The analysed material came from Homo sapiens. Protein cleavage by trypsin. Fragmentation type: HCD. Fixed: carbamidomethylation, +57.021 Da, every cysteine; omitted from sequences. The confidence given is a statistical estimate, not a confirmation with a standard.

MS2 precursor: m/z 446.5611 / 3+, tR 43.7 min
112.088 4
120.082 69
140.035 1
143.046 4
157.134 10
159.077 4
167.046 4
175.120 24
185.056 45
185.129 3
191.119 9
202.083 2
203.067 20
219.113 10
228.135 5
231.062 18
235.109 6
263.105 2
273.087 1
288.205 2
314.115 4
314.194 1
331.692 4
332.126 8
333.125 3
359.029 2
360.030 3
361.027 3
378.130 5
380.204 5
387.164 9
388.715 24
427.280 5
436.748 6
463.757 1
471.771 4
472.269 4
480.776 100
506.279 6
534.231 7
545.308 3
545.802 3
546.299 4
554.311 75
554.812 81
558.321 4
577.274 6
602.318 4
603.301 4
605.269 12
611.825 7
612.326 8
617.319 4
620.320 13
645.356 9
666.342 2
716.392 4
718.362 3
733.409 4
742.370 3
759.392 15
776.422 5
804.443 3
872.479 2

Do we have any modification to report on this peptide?
No reportable modification.

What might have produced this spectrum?
DDFALNSMLRR
Conf.: almost certain, 99%
Runners-up: none in contention

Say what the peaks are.
175.120 (y1); 331.692 (y5++); 776.422 (y6); 388.715 (y6++); 480.776 (y8++); 554.311 (y9++); 611.825 (y10++); 231.062 (b2); 378.130 (b3); 314.194 (y2-NH3); 427.280 (y3-NH3); 558.321 (y4-NH3); 645.356 (y5-NH3); 759.392 (y6-NH3); 380.204 (y6-NH3++); 872.479 (y7-NH3); 436.748 (y7-NH3++); 471.771 (y8-H2O++); 545.308 (y9-H2O++); 545.802 (y9-NH3++); 203.067 (a2); 157.134 (internal AL-CO); 185.129 (internal AL); 191.119 (internal FA-CO); 202.083 (internal NS); 219.113 (internal FA); 228.135 (internal LN); 235.109 (internal DF-CO); 263.105 (internal DF); 333.125 (internal NSM); 112.088 (imm(R-NH3)); 120.082 (imm(F)); 472.269 (y8-H2O++ iso1); 554.812 (y9++ iso1); 612.326 (y10++ iso1)

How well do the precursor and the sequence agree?
The deviation from the calculated m/z of 446.5592 is +4.3 ppm.